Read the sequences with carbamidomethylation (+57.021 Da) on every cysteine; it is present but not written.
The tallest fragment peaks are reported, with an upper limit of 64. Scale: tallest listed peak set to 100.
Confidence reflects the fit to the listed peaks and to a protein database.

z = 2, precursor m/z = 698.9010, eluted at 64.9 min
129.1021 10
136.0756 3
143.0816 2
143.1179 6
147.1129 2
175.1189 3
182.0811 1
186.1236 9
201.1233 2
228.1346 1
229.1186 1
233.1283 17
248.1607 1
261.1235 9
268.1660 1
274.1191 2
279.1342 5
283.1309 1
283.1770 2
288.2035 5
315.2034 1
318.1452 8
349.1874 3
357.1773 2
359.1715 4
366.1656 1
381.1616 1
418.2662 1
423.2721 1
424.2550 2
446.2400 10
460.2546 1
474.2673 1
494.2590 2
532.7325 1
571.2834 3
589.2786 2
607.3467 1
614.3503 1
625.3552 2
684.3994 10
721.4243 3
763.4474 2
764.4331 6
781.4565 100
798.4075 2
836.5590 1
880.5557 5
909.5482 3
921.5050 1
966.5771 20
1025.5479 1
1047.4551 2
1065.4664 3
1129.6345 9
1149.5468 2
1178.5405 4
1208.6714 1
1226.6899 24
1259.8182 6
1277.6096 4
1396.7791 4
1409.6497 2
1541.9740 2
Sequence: GIPYGKPPLGELR
Reliability: very high, 99%
Not ruled out: none in contention
Formula: C65H105N17O17
Calculated monoisotopic mass: 1395.7874 Da
Error: +0.0 ppm
Share of listed intensity explained: 73%
Order not shown by the fragments: G1-I2, P8-L9, G10-E11
What each peak is: 175.1189 (y1+ +R); 288.2035 (y2+ +L); 474.2673 (y4+ +GE); 684.3994 (y6+ +PL); 781.4565 (y7+ +P); 909.5482 (y8+ +K); 966.5771 (y9+ +G); 1129.6345 (y10+ +Y); 1226.6899 (y11+ +P); 268.1660 (b3+ +GIP); 763.4474 (y7-H2O+); 764.4331 (y7-NH3+); 1208.6714 (y11-H2O+); 143.1179 (a2+); 186.1236 (internal GK); 233.1283 (internal PY-CO); 261.1235 (internal PY); 283.1770 (internal GKP); 318.1452 (internal PYG); 349.1874 (internal YGK); 446.2400 (internal PYGK); 494.2590 (internal PPLGE); 607.3467 (internal PPLGEL); 136.0756 (immonium Y)

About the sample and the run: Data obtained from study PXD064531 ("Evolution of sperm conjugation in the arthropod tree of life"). Proteins were digested with trypsin. For these measurements the instrument was Orbitrap Fusion Lumos.